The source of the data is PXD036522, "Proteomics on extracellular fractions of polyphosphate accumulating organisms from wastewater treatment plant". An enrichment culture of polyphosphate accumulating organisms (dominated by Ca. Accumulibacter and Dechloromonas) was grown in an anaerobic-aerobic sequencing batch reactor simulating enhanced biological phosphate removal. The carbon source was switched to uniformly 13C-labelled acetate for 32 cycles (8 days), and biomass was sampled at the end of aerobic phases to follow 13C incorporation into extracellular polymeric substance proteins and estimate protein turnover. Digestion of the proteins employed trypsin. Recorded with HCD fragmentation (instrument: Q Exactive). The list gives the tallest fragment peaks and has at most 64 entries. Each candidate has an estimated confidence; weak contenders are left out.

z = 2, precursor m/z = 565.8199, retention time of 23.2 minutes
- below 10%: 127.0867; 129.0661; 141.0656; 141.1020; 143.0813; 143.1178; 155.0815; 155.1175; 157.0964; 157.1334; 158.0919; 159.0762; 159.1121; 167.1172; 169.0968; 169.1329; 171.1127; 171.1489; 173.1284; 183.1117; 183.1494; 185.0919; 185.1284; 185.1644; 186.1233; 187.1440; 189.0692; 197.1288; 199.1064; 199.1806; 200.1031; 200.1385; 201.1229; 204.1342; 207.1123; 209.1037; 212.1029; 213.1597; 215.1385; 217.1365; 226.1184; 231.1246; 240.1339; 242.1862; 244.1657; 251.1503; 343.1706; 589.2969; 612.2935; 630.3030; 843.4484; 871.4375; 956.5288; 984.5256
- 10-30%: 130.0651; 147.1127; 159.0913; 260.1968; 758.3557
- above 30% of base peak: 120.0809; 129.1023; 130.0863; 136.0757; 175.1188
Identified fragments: y1-H2O+ = 129.1023, y1-NH3+ = 130.0863, y1+ = 147.1127, imm(W) = 159.0913, y2-H2O+ = 242.1862, y2+ = 260.1968, b3+ = 343.1706, b5-H2O+ = 612.2935, b5+ = 630.3030, b6+ = 758.3557, a7+ = 843.4484, b7+ = 871.4375, y8-H2O+ = 956.5288, b8+ = 984.5256
Proposed sequence: RADWTQILK (0.98)
Modified residues: none | Chemical formula: C51H83N15O14 | Precursor mass error: +0.8 ppm | Cleavages seen: 5 of 8 | Neutral mass: 1129.625 Da